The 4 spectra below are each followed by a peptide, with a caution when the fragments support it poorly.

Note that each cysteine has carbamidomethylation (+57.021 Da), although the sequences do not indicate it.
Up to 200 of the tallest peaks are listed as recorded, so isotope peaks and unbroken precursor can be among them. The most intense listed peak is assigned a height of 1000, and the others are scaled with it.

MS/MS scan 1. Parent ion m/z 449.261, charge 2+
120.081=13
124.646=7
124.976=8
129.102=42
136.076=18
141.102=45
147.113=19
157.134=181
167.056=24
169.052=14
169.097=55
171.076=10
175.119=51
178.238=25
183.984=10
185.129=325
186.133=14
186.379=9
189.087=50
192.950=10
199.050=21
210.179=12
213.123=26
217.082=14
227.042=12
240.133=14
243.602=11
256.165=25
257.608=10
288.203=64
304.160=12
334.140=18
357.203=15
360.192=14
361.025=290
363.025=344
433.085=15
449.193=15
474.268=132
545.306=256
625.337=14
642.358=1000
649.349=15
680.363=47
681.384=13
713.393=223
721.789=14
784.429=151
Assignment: LAAPAGELR
Match confidence: confident
Intensity explained: 69%
Protein: Mushroom body large-type Kenyon cell-specific protein 1 isoform X1 (LOC113494979, A0A7E5VLZ8)
Interpreted peaks: 141.102 int. AP-CO; 157.134 a2; 169.097 int. AP; 175.119 y1; 185.129 b2; 186.133 b2 iso1; 240.133 int. AAP; 256.165 b3; 288.203 y2; 357.203 y7^2+; 474.268 y4; 545.306 y5; 625.337 y6-NH3; 642.358 y6; 713.393 y7; 784.429 y8

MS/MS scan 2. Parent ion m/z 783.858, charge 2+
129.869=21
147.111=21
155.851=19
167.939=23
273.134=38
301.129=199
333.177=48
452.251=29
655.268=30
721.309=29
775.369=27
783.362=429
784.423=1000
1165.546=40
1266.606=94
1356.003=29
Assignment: HYQETEEDKIM(ox)K
Match confidence: unlikely
Interpreted peaks: 147.111 y1; 273.134 a2; 301.129 b2; 1266.606 y10

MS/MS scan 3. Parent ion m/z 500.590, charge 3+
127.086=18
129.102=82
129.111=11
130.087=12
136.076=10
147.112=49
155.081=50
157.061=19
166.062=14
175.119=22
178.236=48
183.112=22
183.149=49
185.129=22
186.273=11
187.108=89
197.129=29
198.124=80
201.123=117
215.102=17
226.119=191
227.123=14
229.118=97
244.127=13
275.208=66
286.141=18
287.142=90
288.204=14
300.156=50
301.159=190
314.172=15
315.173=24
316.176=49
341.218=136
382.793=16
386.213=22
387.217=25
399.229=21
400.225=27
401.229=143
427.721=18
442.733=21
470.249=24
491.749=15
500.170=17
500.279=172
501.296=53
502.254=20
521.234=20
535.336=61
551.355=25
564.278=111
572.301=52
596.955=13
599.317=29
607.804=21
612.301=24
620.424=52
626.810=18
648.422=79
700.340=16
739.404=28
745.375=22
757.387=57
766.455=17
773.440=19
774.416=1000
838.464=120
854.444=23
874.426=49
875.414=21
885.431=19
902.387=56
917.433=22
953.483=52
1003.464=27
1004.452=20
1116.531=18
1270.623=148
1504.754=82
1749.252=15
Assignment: RLNSQSGGAAANPEK
Match confidence: likely
Interpreted peaks: 127.086 b2-NH3^2+; 129.102 y1-H2O; 129.111 a1; 130.087 y1-NH3; 147.112 y1; 187.108 y3^2+; 244.127 y4^2+; 564.278 b12^2+; 599.317 b5; 612.301 y6-NH3; 757.387 y8; 1116.531 y12

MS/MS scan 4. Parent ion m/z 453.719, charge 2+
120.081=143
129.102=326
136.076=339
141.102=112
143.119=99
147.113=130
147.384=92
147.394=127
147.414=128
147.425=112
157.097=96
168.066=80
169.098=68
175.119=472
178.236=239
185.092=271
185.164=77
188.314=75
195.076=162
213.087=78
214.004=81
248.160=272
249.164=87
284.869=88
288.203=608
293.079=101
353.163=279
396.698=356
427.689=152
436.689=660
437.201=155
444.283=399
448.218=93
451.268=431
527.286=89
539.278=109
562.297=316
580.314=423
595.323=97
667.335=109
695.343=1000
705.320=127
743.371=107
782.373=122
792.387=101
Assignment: NPDEYLR
Match confidence: confident
Intensity explained: 48%
Protein: DDB1- and CUL4-associated factor 13 (LOC113497367, A0A7E5VWP5)
Interpreted peaks: 136.076 imm Y; 175.119 y1; 185.092 int. PD-CO; 195.076 b2-NH3; 213.087 int. PD; 288.203 y2; 396.698 y6^2+; 451.268 y3; 562.297 y4-H2O; 580.314 y4; 695.343 y5; 792.387 y6

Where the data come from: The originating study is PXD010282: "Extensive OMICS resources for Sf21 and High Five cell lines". Species in the dataset: Spodoptera frugiperda and Trichoplusia ni. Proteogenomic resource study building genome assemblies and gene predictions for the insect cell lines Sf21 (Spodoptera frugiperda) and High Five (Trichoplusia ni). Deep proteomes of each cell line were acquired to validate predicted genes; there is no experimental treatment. Digestion enzyme: trypsin. The peak lists were processed by MaxQuant, which moves fragments of known charge to their 1+ m/z.